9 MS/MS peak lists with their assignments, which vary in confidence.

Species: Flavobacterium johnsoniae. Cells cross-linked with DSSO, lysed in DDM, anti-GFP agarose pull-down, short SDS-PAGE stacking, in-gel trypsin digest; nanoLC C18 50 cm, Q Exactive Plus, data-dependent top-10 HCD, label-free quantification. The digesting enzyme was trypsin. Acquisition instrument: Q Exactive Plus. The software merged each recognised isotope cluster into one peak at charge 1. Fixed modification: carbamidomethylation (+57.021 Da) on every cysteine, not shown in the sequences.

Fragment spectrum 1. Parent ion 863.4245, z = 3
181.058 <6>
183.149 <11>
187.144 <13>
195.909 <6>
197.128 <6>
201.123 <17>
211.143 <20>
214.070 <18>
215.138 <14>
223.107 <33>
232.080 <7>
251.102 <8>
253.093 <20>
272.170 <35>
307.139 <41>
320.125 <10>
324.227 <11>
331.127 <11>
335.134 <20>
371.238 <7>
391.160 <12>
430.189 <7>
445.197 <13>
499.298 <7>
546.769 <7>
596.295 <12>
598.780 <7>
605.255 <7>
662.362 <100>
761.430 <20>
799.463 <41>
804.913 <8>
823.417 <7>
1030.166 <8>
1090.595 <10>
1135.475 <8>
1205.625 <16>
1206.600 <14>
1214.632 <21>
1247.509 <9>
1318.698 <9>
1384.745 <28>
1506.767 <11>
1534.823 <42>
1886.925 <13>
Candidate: SYSAVDFGNDLTLDDITVYQVPR
Chance of being right: 0.90
Alternatives: none
Assignments:
- y2, 272.17
- y3, 371.24
- y4, 499.30
- y5, 662.36
- y6, 761.43
- y9, 1090.60
- y10, 1205.63
- y11, 1318.70
- b2, 251.10
- b3-H2O, 320.13
- b4-H2O, 391.16
- b6-H2O, 605.26
- a2, 223.11

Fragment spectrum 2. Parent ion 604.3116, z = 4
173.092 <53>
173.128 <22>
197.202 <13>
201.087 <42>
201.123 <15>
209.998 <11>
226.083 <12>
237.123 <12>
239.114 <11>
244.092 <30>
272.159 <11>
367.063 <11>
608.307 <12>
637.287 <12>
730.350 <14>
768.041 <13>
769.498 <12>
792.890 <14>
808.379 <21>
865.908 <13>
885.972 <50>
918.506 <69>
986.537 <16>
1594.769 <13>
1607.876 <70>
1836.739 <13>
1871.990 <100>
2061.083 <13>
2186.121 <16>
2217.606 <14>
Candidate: AENEVTYGYLDKIPFREELK
Chance of being right: 0.90
Alternatives: none
Assignments:
- y7, 918.51
- y13, 1607.88
- y14++, 885.97
- y15, 1871.99
- b2, 201.09
- a2, 173.09
- int. VT-CO, 173.13
- int. VT, 201.12
- int. EN-H2O, 226.08
- int. EN, 244.09

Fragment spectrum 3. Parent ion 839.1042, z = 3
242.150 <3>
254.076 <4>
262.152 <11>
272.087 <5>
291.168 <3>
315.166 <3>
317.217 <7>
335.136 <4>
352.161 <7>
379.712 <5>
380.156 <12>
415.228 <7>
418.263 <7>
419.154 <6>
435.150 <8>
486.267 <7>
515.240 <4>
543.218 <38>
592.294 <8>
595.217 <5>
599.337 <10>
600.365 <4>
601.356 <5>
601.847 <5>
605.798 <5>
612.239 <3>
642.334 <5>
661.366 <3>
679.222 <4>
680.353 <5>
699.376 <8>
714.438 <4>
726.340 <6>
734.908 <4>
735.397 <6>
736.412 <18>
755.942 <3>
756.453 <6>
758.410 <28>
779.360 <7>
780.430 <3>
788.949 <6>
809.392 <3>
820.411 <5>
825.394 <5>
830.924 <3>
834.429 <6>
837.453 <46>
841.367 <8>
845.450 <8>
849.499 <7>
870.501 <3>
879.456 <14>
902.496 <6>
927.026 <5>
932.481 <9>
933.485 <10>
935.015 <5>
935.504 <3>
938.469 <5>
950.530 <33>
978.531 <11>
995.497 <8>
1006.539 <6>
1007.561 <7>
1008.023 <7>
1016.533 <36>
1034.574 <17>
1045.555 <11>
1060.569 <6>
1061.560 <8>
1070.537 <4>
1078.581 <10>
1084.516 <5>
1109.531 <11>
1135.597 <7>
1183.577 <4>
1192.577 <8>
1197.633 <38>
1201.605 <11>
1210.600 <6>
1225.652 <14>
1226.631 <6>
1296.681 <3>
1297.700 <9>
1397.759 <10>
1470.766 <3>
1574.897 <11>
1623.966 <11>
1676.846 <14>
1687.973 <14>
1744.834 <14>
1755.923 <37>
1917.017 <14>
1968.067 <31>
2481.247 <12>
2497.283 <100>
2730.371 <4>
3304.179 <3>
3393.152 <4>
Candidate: QPGNYSISSLATVYNALHLAGGPGK
Chance of being right: 0.99
Alternatives: none
Assignments:
- y5, 415.23
- y6, 486.27
- y8, 736.41
- y9, 849.50
- y11, 1034.57
- y12, 1197.63
- y13, 1296.68
- y14, 1397.76
- y14++, 699.38
- y15++, 734.91
- y18, 1755.92
- y19++, 935.02
- y20++, 978.53
- b4-NH3, 380.16
- b5-NH3, 543.22
- b12-H2O, 1201.61
- b21-H2O++, 1070.54
- int. LAG, 242.15
- int. GNY, 335.14

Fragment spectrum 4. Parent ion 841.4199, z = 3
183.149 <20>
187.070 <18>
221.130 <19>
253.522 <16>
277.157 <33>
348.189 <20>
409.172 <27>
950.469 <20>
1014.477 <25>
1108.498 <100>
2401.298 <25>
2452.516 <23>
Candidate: IYAIQELQLDNITFNSFDYSK
Chance of being right: 0.60
Alternatives: something else - 0.40
Assignments:
- y9, 1108.50
- b2, 277.16
- b3, 348.19

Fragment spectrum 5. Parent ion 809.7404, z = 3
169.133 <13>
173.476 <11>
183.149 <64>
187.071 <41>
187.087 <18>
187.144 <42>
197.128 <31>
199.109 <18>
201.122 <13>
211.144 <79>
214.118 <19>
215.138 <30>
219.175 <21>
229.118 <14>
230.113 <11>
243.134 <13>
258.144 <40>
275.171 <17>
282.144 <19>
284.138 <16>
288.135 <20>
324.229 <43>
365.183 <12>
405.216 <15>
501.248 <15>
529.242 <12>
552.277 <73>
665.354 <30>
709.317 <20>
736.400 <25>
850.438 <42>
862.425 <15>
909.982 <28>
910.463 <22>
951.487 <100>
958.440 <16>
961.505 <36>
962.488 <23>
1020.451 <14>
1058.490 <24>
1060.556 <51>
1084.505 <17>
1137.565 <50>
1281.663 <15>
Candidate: GGVEWTITPTTFWTNAINYQK
Chance of being right: 0.90
Alternatives: none
Assignments:
- y2, 275.17
- y4, 552.28
- y5, 665.35
- y6, 736.40
- y7, 850.44
- y8, 951.49
- y9, 1137.57
- b3, 214.12
- b5, 529.24
- y2-NH3, 258.14

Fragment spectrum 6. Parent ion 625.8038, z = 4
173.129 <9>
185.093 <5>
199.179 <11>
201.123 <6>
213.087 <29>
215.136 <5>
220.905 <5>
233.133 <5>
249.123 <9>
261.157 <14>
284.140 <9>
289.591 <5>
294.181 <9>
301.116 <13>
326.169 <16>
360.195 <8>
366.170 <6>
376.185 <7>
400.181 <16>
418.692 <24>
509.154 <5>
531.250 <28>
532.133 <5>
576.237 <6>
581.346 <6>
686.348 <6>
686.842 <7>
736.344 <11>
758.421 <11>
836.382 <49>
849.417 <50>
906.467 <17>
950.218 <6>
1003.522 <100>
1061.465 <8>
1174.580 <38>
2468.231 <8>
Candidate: FHHQWLPDLITFEPDTFDNK
Chance of being right: 0.90
Alternatives: none
Assignments:
- y2, 261.16
- y3, 376.19
- y7, 836.38
- y7++, 418.69
- b5, 736.34
- b6, 849.42
- b8++, 531.25
- b9, 1174.58
- b11-NH3++, 686.35
- int. LPD, 326.17

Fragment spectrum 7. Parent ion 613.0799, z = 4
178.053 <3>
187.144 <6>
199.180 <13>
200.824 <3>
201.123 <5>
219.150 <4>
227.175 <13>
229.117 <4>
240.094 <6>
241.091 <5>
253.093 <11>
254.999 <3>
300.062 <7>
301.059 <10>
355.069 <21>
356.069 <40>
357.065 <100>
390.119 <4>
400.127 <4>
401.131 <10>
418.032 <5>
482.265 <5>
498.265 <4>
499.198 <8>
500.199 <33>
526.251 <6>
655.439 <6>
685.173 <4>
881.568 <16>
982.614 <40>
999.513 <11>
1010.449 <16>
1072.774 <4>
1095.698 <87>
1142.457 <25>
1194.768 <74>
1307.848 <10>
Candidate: YYNHSTFNDLVITGLIGLRPR
Chance of being right: 0.90
Alternatives: none
Assignments:
- y8, 881.57
- y9, 982.61
- y10, 1095.70
- y11, 1194.77
- y12, 1307.85
- b9, 1142.46
- int. LI-CO, 199.18
- int. DL-CO, 201.12
- int. LI, 227.18
- int. DL, 229.12

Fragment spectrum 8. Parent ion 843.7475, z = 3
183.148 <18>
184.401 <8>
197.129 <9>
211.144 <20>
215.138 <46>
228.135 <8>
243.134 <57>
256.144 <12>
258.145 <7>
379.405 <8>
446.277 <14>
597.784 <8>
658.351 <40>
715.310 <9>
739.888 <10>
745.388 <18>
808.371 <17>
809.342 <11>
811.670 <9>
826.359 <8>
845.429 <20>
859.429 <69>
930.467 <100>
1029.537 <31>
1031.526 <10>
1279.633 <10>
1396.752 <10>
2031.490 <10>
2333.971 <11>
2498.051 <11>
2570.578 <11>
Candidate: IELFDKNNFESYVANSPDWLK
Chance of being right: 0.90
Alternatives: none
Assignments:
- y3, 446.28
- y5, 658.35
- y6, 745.39
- y7, 859.43
- y8, 930.47
- y9, 1029.54
- y11, 1279.63
- b2, 243.13
- a2, 215.14

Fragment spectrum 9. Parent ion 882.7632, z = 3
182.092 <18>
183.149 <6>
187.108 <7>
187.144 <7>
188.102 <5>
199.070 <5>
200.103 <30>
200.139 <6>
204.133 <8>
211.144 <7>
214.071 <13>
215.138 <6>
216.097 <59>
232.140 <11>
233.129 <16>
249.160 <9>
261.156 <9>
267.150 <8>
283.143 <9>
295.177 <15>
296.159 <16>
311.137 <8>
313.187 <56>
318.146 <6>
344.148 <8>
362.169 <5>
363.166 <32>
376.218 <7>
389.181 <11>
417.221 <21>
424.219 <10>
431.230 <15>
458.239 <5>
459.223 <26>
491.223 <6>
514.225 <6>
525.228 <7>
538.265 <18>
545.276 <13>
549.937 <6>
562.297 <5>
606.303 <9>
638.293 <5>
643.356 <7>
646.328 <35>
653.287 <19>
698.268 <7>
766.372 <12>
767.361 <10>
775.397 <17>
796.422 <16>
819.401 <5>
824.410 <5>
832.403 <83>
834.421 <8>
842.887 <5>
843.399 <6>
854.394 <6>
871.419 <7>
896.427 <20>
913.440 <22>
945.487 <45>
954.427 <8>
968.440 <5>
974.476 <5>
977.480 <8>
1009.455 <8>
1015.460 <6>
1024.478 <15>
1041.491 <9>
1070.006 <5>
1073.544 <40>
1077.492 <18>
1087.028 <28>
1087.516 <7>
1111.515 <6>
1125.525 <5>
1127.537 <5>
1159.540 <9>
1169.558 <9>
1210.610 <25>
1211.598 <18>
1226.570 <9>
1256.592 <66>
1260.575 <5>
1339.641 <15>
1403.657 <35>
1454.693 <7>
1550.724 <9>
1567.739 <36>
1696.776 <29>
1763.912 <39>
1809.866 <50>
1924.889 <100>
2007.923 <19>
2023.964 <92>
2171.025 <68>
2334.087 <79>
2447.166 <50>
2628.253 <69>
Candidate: QALYFVDIENNEHQIWTQGQGR
Chance of being right: 0.99
Alternatives: none
Assignments:
- y2, 232.14
- y4, 417.22
- y5, 545.28
- y6, 646.33
- y7, 832.40
- y8, 945.49
- y9, 1073.54
- y10, 1210.61
- y11, 1339.64
- y13, 1567.74
- y14, 1696.78
- y15, 1809.87
- y16, 1924.89
- y17, 2023.96
- y18, 2171.03
- y19, 2334.09
- y20, 2447.17
- b2, 200.10
- b3, 313.19
- y13-NH3, 1550.72
- y15-H2O++, 896.43
- y16-NH3++, 954.43
- y18-NH3++, 1077.49
- b2-H2O, 182.09
- b3-H2O, 295.18
- b3-NH3, 296.16
- b4-H2O, 458.24
- b4-NH3, 459.22
- b7-H2O, 819.40
- b14-NH3++, 842.89
- int. YF-CO, 283.14
- int. YF, 311.14
- int. FVD, 362.17